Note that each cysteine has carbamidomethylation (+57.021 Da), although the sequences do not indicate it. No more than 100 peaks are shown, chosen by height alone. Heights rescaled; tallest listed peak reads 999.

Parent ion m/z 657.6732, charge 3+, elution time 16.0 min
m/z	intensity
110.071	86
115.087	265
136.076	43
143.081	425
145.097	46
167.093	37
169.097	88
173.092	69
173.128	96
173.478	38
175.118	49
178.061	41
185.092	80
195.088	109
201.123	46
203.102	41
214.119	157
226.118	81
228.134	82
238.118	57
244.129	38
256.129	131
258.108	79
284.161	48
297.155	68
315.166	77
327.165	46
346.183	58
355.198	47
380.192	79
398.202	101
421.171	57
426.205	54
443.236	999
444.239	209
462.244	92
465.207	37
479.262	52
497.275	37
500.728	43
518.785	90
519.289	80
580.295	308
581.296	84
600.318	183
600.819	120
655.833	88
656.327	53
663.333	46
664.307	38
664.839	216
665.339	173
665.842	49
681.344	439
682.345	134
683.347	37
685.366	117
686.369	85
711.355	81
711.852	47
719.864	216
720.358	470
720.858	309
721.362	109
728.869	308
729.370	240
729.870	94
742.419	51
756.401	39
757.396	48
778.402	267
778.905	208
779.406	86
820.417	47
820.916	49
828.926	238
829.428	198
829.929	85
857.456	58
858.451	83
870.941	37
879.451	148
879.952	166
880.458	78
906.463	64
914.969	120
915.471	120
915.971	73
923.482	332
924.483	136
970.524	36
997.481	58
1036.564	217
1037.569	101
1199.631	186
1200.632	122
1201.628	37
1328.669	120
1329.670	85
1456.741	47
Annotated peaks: {"175.118": "y1 +R", "346.183": "y3 +GN", "443.236": "y4 +P", "580.295": "y5 +H", "681.344": "y6 +T", "923.482": "y7 +K[+114.0429]", "462.244": "y7^2", "1036.564": "y8 +L", "518.785": "y8^2", "1199.631": "y9 +Y", "600.318": "y9^2", "1328.669": "y10 +E", "664.839": "y10^2", "1456.741": "y11 +Q", "728.869": "y11^2", "778.402": "y12^2 +V", "828.926": "y13^2 +T", "879.451": "y14^2 +T", "914.969": "y15^2 +A", "143.081": "b2 +AA", "214.119": "b3 +A", "315.166": "b4 +T", "426.205": "y4-NH3", "663.333": "y6-H2O", "655.833": "y10-H2O^2", "719.864": "y11-H2O^2", "720.358": "y11-NH3^2", "820.417": "y13-NH3^2", "297.155": "b4-H2O", "398.202": "b5-H2O", "497.275": "b6-H2O", "115.087": "a2", "145.097": "int. AT-CO", "173.092": "int. AT", "173.128": "int. TV-CO", "185.092": "int. TT-H2O", "201.123": "int. TV", "203.102": "int. TT", "226.118": "int. AAT-H2O", "228.134": "int. VQ", "244.129": "int. AAT", "258.108": "int. QE", "421.171": "int. QEY", "519.289": "int. YLK[+114.0429]", "110.071": "H immonium", "136.076": "Y immonium", "444.239": "y4+i", "581.296": "y5+i", "600.819": "y9^2+i", "665.339": "y10^2+i", "665.842": "y10^2+2i", "682.345": "y6+i", "683.347": "y6+2i", "720.858": "y11-NH3^2+i", "721.362": "y11-NH3^2+2i", "729.370": "y11^2+i", "729.870": "y11^2+2i", "778.905": "y12^2+i", "779.406": "y12^2+2i", "820.916": "y13-NH3^2+i", "829.428": "y13^2+i", "829.929": "y13^2+2i", "879.952": "y14^2+i", "880.458": "y14^2+2i", "915.471": "y15^2+i", "915.971": "y15^2+2i", "924.483": "y7+i", "1037.569": "y8+i", "1200.632": "y9+i", "1201.628": "y9+2i", "1329.670": "y10+i"}
Leading candidate: AAATTVQEYLK[+114.0429]THPGNR, 0.99
Modified residues: a diglycine remnant of ubiquitin on K11
Molecular formula: C84H135N27O28
Theoretical neutral mass: 1969.9970 Da
Error: +0.4 ppm
Cleavages seen: 14 of 16
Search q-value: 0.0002
Order not fixed by the main ion series: G15-N16

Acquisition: Species: Mus musculus. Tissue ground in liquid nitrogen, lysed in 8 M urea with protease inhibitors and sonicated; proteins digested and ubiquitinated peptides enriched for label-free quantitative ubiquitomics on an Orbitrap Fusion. The sample: material: liver tissue; health: hepatocellular carcinoma. Proteolysis was carried out with trypsin. Measured on Orbitrap Fusion (HCD).